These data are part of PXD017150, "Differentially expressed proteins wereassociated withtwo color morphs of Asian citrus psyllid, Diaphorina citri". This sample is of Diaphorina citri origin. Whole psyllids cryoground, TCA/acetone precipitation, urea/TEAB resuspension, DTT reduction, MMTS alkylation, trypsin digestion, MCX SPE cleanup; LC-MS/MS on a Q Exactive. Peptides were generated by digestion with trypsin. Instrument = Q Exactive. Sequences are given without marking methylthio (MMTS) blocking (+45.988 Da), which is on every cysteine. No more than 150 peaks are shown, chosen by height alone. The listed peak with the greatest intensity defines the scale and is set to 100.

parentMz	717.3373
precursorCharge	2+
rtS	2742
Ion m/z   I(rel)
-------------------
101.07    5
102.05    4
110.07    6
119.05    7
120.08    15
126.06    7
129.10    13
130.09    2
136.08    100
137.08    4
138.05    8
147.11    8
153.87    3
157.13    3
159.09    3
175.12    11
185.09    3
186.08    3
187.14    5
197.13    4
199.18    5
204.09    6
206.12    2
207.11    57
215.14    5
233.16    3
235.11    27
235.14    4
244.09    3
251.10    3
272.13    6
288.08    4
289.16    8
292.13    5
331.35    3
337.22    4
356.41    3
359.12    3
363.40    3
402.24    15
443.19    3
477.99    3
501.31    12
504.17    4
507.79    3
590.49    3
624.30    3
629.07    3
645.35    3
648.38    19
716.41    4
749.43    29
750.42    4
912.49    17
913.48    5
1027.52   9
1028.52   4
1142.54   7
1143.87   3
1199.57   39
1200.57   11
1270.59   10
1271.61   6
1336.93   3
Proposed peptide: YAGDDYTFVINR
Reliability: high, 99%
Also possible: none
Modifications: none | Formula: C65H92N16O21 | Calculated monoisotopic mass: 1432.6623 Da | Explained intensity: 71% | From protein: Twitchin-like (LOC103512724, A0A3Q0J0B8) | Measured neutral mass: 1432.660 Da
Fragment ions: 120.08 -> F immonium, 136.08 -> Y immonium, 137.08 -> Y immonium isotope, 175.12 -> y1, 207.11 -> a2, 235.11 -> b2, 244.09 -> internal AGD, 272.13 -> y2-NH3, 288.08 -> internal GDD, 289.16 -> y2, 292.13 -> b3, 359.12 -> internal AGDD, 402.24 -> y3, 501.31 -> y4, 504.17 -> b5-H2O, 648.38 -> y5, 749.43 -> y6, 912.49 -> y7, 1027.52 -> y8, 1028.52 -> y8 isotope, 1142.54 -> y9, 1199.57 -> y10, 1200.57 -> y10 isotope, 1270.59 -> y11